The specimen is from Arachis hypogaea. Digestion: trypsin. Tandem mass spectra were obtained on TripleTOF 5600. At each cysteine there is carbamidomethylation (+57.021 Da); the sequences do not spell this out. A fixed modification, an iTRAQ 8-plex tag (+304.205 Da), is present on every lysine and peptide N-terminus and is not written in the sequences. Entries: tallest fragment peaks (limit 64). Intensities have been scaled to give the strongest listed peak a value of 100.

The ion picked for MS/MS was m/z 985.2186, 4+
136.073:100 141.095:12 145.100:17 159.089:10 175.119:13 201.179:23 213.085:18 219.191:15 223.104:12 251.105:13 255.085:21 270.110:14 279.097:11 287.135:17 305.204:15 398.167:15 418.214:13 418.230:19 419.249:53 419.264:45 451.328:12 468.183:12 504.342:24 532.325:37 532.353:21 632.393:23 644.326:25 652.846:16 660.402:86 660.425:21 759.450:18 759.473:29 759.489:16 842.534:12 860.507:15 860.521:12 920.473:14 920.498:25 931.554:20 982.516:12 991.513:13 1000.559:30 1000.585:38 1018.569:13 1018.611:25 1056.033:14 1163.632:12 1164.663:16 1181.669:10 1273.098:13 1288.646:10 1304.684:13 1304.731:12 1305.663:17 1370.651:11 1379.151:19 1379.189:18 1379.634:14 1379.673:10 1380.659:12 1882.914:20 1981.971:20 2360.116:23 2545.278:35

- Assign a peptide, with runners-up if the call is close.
  NLQVTASYPDGQSYQVSYNVDLRDYLPEWGR (0.99)

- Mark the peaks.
  175.119  y1
418.214  y3
644.326  y5
920.473  y7
1304.684  y10
652.846  y10^2+
1882.914  y15
1981.971  y16
2360.116  y19
1273.098  y21^2+
1379.151  y23^2+
419.249  b1
660.402  b3
759.473  b4
860.521  b5
931.554  b6
1018.569  b7
1181.669  b8
1370.651  y23-NH3^2+
1000.585  b7-H2O
1163.632  b8-H2O
504.342  a2
632.393  a3
251.105  int(SY)
270.110  int(PDG)
279.097  int(DY)
398.167  int(PDGQ)
136.073  immonium Y

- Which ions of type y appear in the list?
  y1, y3, y5, y7, y10, y15, y16, y19, y21 and y23.

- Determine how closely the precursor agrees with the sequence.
  That is an error of -19.6 ppm, since the calculated m/z is 985.2379.

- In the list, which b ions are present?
  b1, b3, b4, b5, b6, b7 and b8.

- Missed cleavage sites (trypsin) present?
  Missed sites: 1, after R23.